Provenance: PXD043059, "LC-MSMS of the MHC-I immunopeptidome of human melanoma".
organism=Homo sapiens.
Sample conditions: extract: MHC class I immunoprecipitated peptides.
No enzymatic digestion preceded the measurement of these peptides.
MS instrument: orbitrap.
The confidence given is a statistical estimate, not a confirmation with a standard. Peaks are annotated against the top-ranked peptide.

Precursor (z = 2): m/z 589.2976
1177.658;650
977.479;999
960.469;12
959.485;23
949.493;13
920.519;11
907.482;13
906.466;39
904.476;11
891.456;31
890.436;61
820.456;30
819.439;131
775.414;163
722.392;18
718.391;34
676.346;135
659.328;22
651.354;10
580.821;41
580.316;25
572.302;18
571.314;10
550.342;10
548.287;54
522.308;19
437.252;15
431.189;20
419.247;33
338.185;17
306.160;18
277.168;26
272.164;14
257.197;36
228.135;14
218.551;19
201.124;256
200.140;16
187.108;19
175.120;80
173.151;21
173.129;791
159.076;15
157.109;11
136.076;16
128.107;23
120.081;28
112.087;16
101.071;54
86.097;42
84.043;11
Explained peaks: [(175.120, "y1"), (306.160, "y2"), (419.247, "y3"), (548.287, "y4"), (676.346, "y5"), (775.414, "y6"), (890.436, "y7"), (977.479, "y8"), (201.124, "b2"), (157.109, "y1-18"), (173.129, "a2"), (187.108, "VS internal"), (200.140, "VQ-28 internal"), (228.135, "VQ internal"), (86.097, "imm. L/I"), (101.071, "imm. Q"), (112.087, "imm. R-17")]
Proposed peptides: {"TVSDVQELMR": 0.99}
Elemental formula: C48H84N14O18S | Calculated monoisotopic mass: 1176.5809 Da | Precursor mass error: -0.2 ppm | Matched intensity: 66% | Protein: 26S proteasome non-ATPase regulatory subunit 9 (PSMD9, O00233) | Residues: 19-28 | Observed mass: 1176.581 Da | Order not fixed by the main ion series: T1-V2
Further peaks fit a co-eluting peptide: TVASPAEFVTR (2+), giving b3 272.164, y4 522.308, y7 819.439, y8 906.466